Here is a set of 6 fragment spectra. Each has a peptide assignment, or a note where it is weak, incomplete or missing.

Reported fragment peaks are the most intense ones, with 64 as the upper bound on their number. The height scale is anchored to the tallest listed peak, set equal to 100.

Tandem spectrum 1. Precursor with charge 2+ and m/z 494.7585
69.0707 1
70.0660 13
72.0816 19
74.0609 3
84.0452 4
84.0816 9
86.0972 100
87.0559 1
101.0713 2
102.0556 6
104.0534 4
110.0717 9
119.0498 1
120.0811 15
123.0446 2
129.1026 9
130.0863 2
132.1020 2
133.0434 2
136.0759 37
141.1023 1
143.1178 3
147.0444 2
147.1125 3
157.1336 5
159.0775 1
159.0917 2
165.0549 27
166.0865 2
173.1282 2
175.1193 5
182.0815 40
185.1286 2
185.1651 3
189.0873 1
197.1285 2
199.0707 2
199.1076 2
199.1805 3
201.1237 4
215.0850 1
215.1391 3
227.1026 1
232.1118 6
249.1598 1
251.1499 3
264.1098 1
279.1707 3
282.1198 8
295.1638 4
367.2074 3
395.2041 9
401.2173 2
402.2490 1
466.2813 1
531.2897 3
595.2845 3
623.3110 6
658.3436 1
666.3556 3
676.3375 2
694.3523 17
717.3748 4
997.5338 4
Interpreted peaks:
V immonium: 72.0816
T immonium: 74.0609
Q-NH3 immonium: 84.0452
L/I immonium: 86.0972
Q immonium: 101.0713
H immonium: 110.0717
Y immonium: 136.0759
int(TV-CO): 173.1282
y1: 182.0815
int(TV): 201.1237
b2: 251.1499
y2: 295.1638
a6: 666.3556
b6-H2O: 676.3375
b6: 694.3523
Peptide candidates:
1) HLDTVQLY	80%
2) none of these	20%

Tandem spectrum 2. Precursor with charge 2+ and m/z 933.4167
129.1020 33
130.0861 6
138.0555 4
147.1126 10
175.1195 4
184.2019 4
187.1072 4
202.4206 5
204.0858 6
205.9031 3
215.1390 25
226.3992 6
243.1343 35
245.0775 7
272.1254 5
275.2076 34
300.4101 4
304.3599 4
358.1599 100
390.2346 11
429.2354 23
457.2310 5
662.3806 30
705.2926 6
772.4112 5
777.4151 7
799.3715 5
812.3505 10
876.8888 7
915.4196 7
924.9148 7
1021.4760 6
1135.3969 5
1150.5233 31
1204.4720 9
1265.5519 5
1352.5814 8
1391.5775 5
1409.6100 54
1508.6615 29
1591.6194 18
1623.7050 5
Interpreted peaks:
y1-H2O: 129.1020
y1-NH3: 130.0861
y1: 147.1126
a2: 215.1390
b2: 243.1343
int(ED): 245.0775
int(DVG): 272.1254
y2: 275.2076
b3: 358.1599
y3: 390.2346
a4: 429.2354
b4: 457.2310
y6: 662.3806
y13^2: 705.2926
y7: 777.4151
y15^2: 812.3505
y16^2: 876.8888
prec-NH3^2: 924.9148
y9: 1021.4760
y10: 1150.5233
b11: 1204.4720
y11: 1265.5519
y12: 1352.5814
y13-H2O: 1391.5775
y13: 1409.6100
y14: 1508.6615
b15: 1591.6194
y15: 1623.7050
Peptide candidates:
1) IEDVGSDEEDDSGKDKK	99%

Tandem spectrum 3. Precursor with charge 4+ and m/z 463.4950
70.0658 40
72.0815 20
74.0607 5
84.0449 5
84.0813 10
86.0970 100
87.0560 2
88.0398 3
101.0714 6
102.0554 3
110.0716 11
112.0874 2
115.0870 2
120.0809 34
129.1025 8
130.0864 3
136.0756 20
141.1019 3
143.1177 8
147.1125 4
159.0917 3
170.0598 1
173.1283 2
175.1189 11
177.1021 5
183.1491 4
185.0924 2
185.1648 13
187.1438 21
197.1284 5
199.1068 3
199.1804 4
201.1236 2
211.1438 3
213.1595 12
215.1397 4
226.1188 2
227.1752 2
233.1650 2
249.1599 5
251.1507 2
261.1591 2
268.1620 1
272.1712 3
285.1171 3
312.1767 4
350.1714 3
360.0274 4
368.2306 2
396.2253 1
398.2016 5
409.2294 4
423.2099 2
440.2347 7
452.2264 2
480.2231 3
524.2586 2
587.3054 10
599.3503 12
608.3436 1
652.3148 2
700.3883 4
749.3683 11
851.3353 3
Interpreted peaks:
P immonium: 70.0658
y1^2: 74.0607
Q-NH3 immonium: 84.0449
K-NH3 immonium: 84.0813
L/I immonium: 86.0970
N immonium: 87.0560
D immonium: 88.0398
a1: 101.0714
y1-H2O: 129.1025
y1-NH3: 130.0864
Y immonium: 136.0756
y1: 147.1125
int(GPA): 226.1188
int(PANI): 396.2253
y6: 599.3503
Peptide candidates:
1) QQQDYYLSILGPANIK	35%
2) none of these	65%

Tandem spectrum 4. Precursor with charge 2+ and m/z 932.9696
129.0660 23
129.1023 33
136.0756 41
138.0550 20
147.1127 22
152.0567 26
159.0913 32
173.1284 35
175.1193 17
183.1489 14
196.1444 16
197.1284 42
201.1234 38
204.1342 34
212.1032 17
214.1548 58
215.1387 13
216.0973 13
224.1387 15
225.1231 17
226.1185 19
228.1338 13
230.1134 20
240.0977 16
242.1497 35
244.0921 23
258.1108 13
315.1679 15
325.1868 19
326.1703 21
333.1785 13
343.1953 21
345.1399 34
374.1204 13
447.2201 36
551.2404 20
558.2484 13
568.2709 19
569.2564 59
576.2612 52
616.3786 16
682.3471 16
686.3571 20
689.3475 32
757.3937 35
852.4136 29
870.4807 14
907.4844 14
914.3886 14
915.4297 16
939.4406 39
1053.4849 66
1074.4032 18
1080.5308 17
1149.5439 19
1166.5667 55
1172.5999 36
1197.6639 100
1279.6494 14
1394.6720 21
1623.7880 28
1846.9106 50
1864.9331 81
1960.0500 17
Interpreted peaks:
y1-H2O: 129.1023
Y immonium: 136.0756
y1: 147.1127
int(LT-H2O): 197.1284
y2: 204.1342
int(TQ-H2O): 212.1032
a2: 214.1548
int(LT): 215.1387
int(QD-CO): 216.0973
b2-H2O: 224.1387
b2-NH3: 225.1231
int(LN): 228.1338
int(TQ): 230.1134
b2: 242.1497
int(QD): 244.0921
y3-H2O: 315.1679
b3-H2O: 325.1868
b3-NH3: 326.1703
y3: 333.1785
b3: 343.1953
int(TQD): 345.1399
y4: 447.2201
y5-H2O: 558.2484
b5-H2O: 568.2709
b5-NH3: 569.2564
y5: 576.2612
b6-NH3: 682.3471
y6: 689.3475
y7: 852.4136
y8: 939.4406
y9: 1053.4849
y10-NH3: 1149.5439
y10: 1166.5667
y11: 1279.6494
y12: 1394.6720
y14: 1623.7880
prec: 1864.9331
Peptide candidates:
1) QLTQDLLNSYIENEGK	99%

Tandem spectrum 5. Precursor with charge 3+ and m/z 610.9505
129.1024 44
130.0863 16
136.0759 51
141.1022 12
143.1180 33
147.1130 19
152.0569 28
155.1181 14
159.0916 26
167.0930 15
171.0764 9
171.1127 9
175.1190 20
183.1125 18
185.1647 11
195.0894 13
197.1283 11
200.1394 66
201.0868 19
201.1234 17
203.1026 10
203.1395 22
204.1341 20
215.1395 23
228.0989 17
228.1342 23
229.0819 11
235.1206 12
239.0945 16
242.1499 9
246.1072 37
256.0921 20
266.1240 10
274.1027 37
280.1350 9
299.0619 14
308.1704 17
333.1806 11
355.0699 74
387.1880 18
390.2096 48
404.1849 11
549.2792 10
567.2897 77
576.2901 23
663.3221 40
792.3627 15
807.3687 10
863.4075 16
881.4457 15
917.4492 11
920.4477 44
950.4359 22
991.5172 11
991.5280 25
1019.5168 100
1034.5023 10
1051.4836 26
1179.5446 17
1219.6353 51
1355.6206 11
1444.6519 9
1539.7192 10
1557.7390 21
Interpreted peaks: none made
Peptide candidates: no peptide assigned

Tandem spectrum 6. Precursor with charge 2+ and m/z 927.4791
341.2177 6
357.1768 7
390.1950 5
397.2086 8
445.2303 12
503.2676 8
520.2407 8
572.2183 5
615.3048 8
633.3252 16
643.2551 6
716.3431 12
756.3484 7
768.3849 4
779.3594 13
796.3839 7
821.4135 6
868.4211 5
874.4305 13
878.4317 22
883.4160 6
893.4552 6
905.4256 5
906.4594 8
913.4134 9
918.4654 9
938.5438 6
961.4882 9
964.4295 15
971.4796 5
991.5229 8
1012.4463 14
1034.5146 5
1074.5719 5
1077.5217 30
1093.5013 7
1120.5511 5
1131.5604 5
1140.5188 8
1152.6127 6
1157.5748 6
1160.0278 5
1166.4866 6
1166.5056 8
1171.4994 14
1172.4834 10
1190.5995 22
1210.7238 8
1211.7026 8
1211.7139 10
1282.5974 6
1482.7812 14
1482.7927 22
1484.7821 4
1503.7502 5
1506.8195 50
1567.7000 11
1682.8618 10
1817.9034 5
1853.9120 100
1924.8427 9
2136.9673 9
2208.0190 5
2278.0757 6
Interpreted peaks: none made
Peptide candidates: not identified

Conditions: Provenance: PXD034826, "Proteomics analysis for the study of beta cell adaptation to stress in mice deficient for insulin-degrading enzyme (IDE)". The sample analysed here came from Mus musculus. Digestion protease: trypsin. The instrument in this experiment was timsTOF. Fragments with a clear isotope pattern were recalculated as singly charged ions.